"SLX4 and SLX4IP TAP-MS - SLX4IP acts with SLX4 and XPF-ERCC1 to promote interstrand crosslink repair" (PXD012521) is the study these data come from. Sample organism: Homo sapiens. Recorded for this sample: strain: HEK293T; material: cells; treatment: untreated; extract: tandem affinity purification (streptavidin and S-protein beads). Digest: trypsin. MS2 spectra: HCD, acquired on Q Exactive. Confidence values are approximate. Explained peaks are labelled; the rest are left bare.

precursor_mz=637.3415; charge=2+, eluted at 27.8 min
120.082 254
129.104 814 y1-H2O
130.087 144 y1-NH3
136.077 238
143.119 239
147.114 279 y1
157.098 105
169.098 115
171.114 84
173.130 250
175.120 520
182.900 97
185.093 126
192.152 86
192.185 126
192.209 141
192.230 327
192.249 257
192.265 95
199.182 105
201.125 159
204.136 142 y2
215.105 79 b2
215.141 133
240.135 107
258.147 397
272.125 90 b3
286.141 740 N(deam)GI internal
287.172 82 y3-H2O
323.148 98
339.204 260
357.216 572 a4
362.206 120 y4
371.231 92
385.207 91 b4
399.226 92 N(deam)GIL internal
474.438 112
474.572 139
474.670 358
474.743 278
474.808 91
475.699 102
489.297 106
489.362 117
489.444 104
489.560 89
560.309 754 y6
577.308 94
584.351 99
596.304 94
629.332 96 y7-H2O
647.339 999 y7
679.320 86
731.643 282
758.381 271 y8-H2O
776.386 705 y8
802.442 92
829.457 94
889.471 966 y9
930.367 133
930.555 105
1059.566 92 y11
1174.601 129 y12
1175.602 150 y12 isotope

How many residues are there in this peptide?
Length: 13 residues.

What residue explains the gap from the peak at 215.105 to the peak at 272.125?
Spacing 57.020 -> glycine (G), residue mass 57.021.

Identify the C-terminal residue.
Lysine, written K.

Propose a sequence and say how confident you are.
#1 VN(deam)GILESPTGTGK	99%

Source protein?
Regulator of telomere elongation helicase 1 (RTEL1, Q9NZ71), residues 36 to 48.

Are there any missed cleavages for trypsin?
No site was missed.

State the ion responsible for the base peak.
m/z 647.339 is assigned as y7, that is, the last 7 residues (SPTGTGK), charge 1+.

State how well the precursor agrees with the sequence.
By calculation the m/z is 637.3353, which means an error of +9.7 ppm.